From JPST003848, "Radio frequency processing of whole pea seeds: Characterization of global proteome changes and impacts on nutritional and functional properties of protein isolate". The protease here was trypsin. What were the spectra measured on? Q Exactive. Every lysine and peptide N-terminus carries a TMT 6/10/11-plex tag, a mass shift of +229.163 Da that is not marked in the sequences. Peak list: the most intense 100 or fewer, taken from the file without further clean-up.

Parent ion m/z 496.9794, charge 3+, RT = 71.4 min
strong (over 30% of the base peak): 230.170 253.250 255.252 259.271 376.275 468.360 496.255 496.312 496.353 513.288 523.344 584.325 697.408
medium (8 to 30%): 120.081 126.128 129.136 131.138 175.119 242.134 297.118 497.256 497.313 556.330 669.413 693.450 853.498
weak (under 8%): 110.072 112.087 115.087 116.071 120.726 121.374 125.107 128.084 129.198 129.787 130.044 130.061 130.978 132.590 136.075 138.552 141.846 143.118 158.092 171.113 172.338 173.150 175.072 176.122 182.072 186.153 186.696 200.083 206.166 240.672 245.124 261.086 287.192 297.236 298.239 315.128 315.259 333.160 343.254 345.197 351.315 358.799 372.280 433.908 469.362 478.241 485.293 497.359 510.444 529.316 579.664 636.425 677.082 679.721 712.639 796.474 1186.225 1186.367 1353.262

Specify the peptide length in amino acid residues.
The peptide has 10 residues.

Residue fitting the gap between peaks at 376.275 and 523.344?
A residue mass of 147.068, that of phenylalanine (F), matches the observed gap of 147.069.

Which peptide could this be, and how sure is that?
  GPEALVGIFK	almost certain

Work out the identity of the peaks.
F immonium (120.08); tag reporter (126.13); tag reporter (129.14); tag reporter (131.14); internal GI-CO (143.12); internal GI (171.11); intact tag (230.17); b1 (287.19); y1 (376.28); a3 (485.29); b3 (513.29); y2 (523.34); a4 (556.33); b4 (584.33); y3 (636.43); a5 (669.41); y4 (693.45); b5 (697.41); b6 (796.47); b7 (853.50)

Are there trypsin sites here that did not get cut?
No missed cleavages.

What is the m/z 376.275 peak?
At m/z 376.275: y1, corresponding to the last residue (K), charge 1+.